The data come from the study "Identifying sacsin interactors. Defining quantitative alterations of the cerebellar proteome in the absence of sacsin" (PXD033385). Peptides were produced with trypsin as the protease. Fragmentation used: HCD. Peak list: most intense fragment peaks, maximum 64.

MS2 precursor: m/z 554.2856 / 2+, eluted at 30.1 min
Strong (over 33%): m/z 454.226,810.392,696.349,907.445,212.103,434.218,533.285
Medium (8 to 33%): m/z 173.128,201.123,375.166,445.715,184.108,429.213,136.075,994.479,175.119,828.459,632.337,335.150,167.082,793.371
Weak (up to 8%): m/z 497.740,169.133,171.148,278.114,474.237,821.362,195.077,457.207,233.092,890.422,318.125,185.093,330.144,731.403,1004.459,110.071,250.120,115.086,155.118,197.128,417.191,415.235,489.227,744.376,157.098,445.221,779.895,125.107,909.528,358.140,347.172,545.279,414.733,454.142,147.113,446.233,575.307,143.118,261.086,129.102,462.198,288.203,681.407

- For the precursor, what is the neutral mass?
  It comes to 1106.557 Da, via (m/z − 1.00728) × 2.

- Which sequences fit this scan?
  LSPNYVVC[+57.0215]R (high, 99%)

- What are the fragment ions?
  454.226 -> y7^2+; 810.392 -> y6; 696.349 -> y5; 907.445 -> y7; 212.103 -> PN internal; 434.218 -> y3; 533.285 -> y4; 173.128 -> a2; 201.123 -> b2; 375.166 -> PNY internal; 445.715 -> y7-NH3^2+; 184.108 -> PN-CO internal; 136.075 -> immonium Y; 994.479 -> y8; 175.119 -> y1; 335.150 -> y2; 167.082 -> SP-H2O internal; 793.371 -> y6-NH3; 497.740 -> y8^2+; 278.114 -> NY internal; 474.237 -> PNYV internal; 890.422 -> y7-NH3; 318.125 -> y2-NH3; 185.093 -> SP internal; 250.120 -> NY-CO internal; 417.191 -> y3-NH3; 489.227 -> y8-NH3^2+; 157.098 -> SP-CO internal; 545.279 -> p-H2O^2+; 462.198 -> SPNY internal

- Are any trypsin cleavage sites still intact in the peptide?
  No missed sites.

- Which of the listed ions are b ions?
  b2.

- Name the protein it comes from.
  Carbonic anhydrase-related protein (CA8, P35219, Homo sapiens), residues 70 to 78; the same sequence is also encoded elsewhere (other genes: 1).

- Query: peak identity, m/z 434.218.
  You are looking at y3 at m/z 434.218, which corresponds to the last 3 residues (VCR), charge 1+.